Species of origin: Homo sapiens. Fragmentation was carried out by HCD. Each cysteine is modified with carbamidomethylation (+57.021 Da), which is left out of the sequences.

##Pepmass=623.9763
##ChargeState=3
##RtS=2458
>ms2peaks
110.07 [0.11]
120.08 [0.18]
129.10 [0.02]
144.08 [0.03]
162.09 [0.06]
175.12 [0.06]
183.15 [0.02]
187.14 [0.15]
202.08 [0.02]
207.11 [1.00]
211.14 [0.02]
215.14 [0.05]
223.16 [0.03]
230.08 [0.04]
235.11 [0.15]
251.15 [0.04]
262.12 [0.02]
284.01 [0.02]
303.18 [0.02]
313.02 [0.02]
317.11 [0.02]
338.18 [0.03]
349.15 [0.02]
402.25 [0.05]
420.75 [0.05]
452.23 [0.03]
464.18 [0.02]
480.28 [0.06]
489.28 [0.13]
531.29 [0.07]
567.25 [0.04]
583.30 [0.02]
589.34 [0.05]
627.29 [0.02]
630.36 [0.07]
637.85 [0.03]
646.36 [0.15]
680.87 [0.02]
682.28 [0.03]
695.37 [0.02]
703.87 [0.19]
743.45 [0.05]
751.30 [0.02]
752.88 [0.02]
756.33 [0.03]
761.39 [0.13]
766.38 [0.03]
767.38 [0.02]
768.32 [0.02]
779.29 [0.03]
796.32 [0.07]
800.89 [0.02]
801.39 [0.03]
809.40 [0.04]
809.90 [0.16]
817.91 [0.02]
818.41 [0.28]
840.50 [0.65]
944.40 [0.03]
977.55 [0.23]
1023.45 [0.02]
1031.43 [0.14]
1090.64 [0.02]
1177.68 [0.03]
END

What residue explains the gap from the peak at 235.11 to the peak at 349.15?
The gap is 114.04, which matches asparagine (N), residue mass 114.04.

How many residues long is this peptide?
16 amino acid residues.

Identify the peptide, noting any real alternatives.
SFNDN(+0.98)NSIHPLVEVQR
Match probability: 0.90
Other candidates: SFNDNN(+0.98)SIHPLVEVQR [0.05]

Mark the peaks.
y1 = 175.12, y2 = 303.18, y3 = 402.25, y4 = 531.29, y5 = 630.36, y6 = 743.45, y7 = 840.50, y7++ = 420.75, y8 = 977.55, y8++ = 489.28, y9 = 1090.64, y10 = 1177.68, y10++ = 589.34, y11++ = 646.36, y12++ = 703.87, y13++ = 761.39, y14++ = 818.41, b2 = 235.11, b3 = 349.15, b4 = 464.18, y8-H2O++ = 480.28, y11-NH3++ = 637.85, y12-NH3++ = 695.37, y13-NH3++ = 752.88, y14-H2O++ = 809.40, y14-NH3++ = 809.90, a2 = 207.11, internal-PL-CO = 183.15, internal-NS = 202.08, internal-PL = 211.14, internal-IH-CO = 223.16, internal-ND = 230.08, internal-IH = 251.15, internal-FN = 262.12, internal-N(+0.98)NS = 317.11, internal-SIH = 338.18, internal-NSIH = 452.23, Imm-H = 110.07, Imm-F = 120.08